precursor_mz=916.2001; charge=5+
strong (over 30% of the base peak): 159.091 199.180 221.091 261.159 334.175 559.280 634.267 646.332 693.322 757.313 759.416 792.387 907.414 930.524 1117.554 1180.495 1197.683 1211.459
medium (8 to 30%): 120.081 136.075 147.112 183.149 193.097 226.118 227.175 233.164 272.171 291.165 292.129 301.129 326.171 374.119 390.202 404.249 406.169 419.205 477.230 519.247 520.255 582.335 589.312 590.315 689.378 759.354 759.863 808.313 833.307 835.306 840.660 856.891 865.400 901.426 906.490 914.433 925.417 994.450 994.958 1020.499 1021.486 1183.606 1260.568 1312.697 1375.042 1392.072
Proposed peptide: GYIWNYGAIPQTWEDPGHNDKHTGC(+57.02)C(+57.02)GDNDPIDVC(+57.02)EIGSK as its M+1 isotope (prob. 80%); else GYIWNYGAIPQTWEDPGHNDKHTGC(+57.02)C(+57.02)GDN(+0.98)DPIDVC(+57.02)EIGSK (prob. 5%); else GYIWNYGAIPQTWEDPGHN(+0.98)DKHTGC(+57.02)C(+57.02)GDNDPIDVC(+57.02)EIGSK (prob. 5%)
Organism: Homo sapiens
Marked peaks, taking the likeliest candidate:
y1+ 147.112
y3+ 291.165
y4+ 404.249
y6+ 693.322
y7+ 792.387
y8+ 907.414
y9+ 1020.499
y10+ 1117.554
y10++ 559.280
b2+ 221.091
b3+ 334.175
b4+ 520.255
b8+ 925.417
a2+ 193.097
int. YGA 292.129
int. DPI 326.171
int. NYGA 406.169
int. PQTWED 757.313
Y immonium 136.075
W immonium 159.091

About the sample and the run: The specimen is from Homo sapiens. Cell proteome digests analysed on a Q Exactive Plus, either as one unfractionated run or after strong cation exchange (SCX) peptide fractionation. Sample details: method: strong cation exchange fractionation; extract: strong cation exchange peptide fraction; fraction: SCX fraction X. Peptides were produced with trypsin as the protease. The data were collected using HCD fragmentation.